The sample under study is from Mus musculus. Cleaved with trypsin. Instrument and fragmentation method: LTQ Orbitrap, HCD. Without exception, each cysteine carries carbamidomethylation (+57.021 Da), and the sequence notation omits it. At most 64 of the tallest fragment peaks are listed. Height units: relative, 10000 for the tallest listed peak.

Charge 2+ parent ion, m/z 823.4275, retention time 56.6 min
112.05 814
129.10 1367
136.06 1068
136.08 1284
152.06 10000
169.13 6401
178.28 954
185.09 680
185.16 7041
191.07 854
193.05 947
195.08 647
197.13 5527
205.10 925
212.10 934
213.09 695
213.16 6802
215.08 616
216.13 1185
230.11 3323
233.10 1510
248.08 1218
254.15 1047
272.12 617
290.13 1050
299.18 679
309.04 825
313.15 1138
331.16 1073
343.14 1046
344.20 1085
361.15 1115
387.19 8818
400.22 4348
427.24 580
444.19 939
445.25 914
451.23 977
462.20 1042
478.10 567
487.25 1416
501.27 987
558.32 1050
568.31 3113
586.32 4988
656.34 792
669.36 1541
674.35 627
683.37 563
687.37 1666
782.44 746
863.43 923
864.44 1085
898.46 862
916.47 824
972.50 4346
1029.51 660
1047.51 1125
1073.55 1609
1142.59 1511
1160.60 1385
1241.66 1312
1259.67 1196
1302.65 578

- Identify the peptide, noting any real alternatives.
  IVMTQTPSSKSVPVGD
How sure: 0.99
Alternatives: none

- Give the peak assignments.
  387.19 y4, 185.16 a2, 213.16 b2, 586.32 internal-PSSKSV, 400.22 internal-PSSK, 972.50 y10, 1142.59 b11-18, 487.25 internal-PSSKS, 1160.60 b11, 1241.66 b12-18, 1259.67 b12, 313.15 internal-TQT-18, 361.15 internal-MTQ, 344.20 b3, 331.16 internal-TQT, 290.13 y3, 254.15 internal-PVG, 343.14 internal-MTQ-18, 462.20 internal-MTQT, 445.25 b4, 191.07 y2, 656.34 b6-18, 674.35 b6, 272.12 y3-18, 427.24 b4-18, 1302.65 y13, 683.37 y7-18

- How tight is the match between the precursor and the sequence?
  The mass error is +0.7 ppm, as the calculated m/z is 823.4269.

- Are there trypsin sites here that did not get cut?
  The peptide has 1, after K10.